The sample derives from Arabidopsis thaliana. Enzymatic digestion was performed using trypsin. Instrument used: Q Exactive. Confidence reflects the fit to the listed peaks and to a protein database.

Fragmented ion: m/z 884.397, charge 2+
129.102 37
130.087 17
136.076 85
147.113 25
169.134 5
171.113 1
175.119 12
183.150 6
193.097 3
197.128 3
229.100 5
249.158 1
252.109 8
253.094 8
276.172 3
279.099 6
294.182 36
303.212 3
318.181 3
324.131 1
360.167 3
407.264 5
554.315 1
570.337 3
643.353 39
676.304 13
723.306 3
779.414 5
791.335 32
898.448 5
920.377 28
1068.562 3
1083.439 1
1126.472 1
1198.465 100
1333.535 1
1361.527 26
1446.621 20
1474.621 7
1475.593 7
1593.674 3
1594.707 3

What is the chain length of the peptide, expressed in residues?
A total of 14 residues.

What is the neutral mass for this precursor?
1766.779 Da [(m/z − 1.00728) × 2].

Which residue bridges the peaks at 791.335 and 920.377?
The peaks are 129.042 apart, matching glutamate (E) with residue mass 129.043.

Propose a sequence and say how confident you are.
(+42.01)-AGYRADDEYDYLFK
Match confidence: secure

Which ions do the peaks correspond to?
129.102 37 y1-18
130.087 17 y1-17
136.076 85 Imm-Y
147.113 25 y1
169.134 5 ?
171.113 1 ?
175.119 12 ?
183.150 6 ?
193.097 3 ?
197.128 3 ?
229.100 5 ?
249.158 1 ?
252.109 8 ?
253.094 8 ?
276.172 3 y2-18
279.099 6 int(YD)
294.182 36 y2
303.212 3 ?
318.181 3 ?
324.131 1 ?
360.167 3 ?
407.264 5 y3
554.315 1 ?
570.337 3 y4
643.353 39 ?
676.304 13 b6
723.306 3 ?
779.414 5 ?
791.335 32 b7
898.448 5 ?
920.377 28 b8
1068.562 3 ?
1083.439 1 b9
1126.472 1 ?
1198.465 100 b10
1333.535 1 a11
1361.527 26 b11
1446.621 20 a12
1474.621 7 b12
1475.593 7 ?
1593.674 3 ?
1594.707 3 ?

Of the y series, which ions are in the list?
y1, y2, y3 and y4.

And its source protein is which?
Ras-related protein RABA1c (RABA1C, Q9FK68), residues 2 to 15 (not unique: other genes encoding it, 2).

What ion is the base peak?
The signal at m/z 1198.465 is annotated b10: the first 10 residues (AGYRADDEYD), charge 1+.

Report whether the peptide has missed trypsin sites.
Missed cleavage count: 1; located after R4.